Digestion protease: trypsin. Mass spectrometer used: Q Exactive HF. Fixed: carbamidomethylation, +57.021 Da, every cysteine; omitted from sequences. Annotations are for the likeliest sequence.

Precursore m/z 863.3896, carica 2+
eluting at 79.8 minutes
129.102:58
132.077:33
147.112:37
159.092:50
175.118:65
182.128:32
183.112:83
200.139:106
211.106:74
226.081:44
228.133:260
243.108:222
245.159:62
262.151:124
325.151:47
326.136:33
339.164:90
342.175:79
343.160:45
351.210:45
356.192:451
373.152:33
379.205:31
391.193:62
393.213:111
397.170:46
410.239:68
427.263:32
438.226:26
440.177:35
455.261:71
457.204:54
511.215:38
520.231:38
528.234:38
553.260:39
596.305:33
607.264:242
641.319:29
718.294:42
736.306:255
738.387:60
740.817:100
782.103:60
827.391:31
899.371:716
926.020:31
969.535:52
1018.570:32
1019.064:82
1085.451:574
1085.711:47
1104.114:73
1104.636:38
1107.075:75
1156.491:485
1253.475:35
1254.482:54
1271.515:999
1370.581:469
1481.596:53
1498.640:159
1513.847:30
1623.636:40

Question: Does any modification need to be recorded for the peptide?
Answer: Negative.

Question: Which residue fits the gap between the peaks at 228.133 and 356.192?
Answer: The spacing comes out at 128.059. That corresponds to glutamine (Q), residue mass 128.059.

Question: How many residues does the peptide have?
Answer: Its length is 14 residues.

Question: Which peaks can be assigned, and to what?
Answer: 175.118 (y1), 262.151 (y2), 391.193 (y3), 520.231 (y4), 607.264 (y5), 736.306 (y6), 899.371 (y7), 1085.451 (y8), 1156.491 (y9), 1271.515 (y10), 1370.581 (y11), 1498.640 (y12), 228.133 (b2), 356.192 (b3), 455.261 (b4), 641.319 (b6), 827.391 (b7), 718.294 (y6-H2O), 1254.482 (y10-NH3), 1481.596 (y12-NH3), 740.817 (y12-H2O^2), 211.106 (b2-NH3), 339.164 (b3-NH3), 553.260 (b5-NH3), 200.139 (a2), 427.263 (a4), 243.108 (int. NQ), 342.175 (int. NQV), 343.160 (int. QVD), 373.152 (int. DAW), 457.204 (int. NQVD), 159.092 (imm W)

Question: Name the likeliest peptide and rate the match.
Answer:
* INQVDAWYESEESR - 0.99

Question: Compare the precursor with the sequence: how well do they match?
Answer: Calculated m/z: 863.3894; error: +0.3 ppm.